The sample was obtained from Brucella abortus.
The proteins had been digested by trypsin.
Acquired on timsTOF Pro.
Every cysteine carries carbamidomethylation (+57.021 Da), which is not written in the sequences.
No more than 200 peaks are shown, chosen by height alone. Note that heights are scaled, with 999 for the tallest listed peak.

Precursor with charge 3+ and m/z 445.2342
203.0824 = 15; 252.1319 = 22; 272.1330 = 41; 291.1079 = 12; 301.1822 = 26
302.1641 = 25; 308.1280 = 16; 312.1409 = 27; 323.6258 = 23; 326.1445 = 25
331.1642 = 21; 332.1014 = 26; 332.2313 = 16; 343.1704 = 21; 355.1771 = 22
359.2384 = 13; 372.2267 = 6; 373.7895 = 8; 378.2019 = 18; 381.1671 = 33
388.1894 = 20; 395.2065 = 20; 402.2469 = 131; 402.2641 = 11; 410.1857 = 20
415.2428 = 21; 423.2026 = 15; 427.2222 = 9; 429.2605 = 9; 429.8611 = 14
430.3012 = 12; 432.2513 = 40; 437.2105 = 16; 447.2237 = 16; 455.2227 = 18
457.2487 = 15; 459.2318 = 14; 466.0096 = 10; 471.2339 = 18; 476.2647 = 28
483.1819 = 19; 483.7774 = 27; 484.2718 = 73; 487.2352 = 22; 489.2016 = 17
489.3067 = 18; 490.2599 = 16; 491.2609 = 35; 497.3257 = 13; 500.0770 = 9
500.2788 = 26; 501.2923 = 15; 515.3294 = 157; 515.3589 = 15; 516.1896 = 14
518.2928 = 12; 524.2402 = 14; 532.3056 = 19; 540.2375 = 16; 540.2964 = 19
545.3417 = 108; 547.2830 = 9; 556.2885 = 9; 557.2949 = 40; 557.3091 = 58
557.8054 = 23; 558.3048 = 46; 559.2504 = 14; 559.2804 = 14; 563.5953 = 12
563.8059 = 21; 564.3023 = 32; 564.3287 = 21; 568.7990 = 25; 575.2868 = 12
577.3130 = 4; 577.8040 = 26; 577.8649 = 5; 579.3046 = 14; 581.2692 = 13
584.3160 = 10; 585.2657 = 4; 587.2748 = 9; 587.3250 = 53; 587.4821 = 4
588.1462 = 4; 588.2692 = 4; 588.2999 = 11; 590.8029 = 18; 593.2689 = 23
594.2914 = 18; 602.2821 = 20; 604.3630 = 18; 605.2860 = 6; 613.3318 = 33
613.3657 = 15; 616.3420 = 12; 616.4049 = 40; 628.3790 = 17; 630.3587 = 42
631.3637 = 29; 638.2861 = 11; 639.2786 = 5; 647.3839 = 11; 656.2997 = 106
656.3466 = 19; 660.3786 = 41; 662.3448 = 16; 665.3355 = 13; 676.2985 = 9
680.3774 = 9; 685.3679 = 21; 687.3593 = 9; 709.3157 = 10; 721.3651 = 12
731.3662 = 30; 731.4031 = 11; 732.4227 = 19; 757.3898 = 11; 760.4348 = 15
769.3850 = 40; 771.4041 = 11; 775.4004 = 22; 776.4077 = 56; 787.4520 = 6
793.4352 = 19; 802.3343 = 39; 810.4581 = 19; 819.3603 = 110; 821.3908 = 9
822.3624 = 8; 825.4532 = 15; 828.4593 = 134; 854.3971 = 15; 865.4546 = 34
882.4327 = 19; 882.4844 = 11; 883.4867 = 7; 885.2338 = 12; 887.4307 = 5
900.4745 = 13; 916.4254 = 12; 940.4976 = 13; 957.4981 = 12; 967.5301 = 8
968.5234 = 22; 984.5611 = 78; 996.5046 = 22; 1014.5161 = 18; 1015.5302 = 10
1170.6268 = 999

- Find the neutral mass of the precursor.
  By the relation M = (m/z − 1.00728) × 3, M is 1332.681 Da.

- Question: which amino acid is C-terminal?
  Arginine [R].

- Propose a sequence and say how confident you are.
  #1 YGERPTDILNR | 0.99

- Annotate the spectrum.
  1170.6268,y10
515.3294,y4
828.4593,y7
402.2469,y3
819.3603,b7
984.5611,y8
484.2718,y8-NH3++
557.3091,y9++
630.3587,y5
272.1330,y2-NH3
802.3343,b7-NH3
613.3318,y5-NH3
631.3637,y5 13C
483.7774,y8-H2O++
557.8054,y9++ 13C
343.1704,internal GER
410.1857,b7++
203.0824,b2-H2O
731.4031,y6
427.2222,internal PTDI
967.5301,y8-NH3

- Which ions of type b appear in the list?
  b7.

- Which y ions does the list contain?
  y3, y4, y5, y6, y7, y8, y9 and y10.

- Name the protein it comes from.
  Protein-export membrane protein SecG (BruAb1_1143, Q57D02), residues 72 to 82.